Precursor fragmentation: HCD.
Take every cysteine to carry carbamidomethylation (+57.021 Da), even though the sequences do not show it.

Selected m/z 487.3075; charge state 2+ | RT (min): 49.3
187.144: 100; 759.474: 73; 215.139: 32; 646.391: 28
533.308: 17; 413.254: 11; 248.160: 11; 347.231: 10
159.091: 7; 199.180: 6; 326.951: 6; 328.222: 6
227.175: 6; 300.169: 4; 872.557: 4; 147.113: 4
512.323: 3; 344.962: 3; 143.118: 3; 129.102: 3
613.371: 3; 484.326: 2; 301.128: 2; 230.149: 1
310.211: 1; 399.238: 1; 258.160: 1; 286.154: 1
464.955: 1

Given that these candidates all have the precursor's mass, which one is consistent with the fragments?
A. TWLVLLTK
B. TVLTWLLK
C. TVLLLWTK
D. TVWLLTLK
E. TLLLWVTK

E

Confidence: 0.99
Ion assignments:
a(2)	187.144
y(6)	759.474
b(2)	215.139
y(5)	646.391
y(4)	533.308
int LLW	413.254
y(2)	248.160
y(3)	347.231
imm. W	159.091
int LL-CO	199.180
b(3)	328.222
int LL	227.175
int LW	300.169
y(7)	872.557
y(1)	147.113
int LLWV	512.323
y(1)-H2O	129.102
y(2)-H2O	230.149
b(3)-H2O	310.211
int LWV	399.238
int WV-CO	258.160
int WV	286.154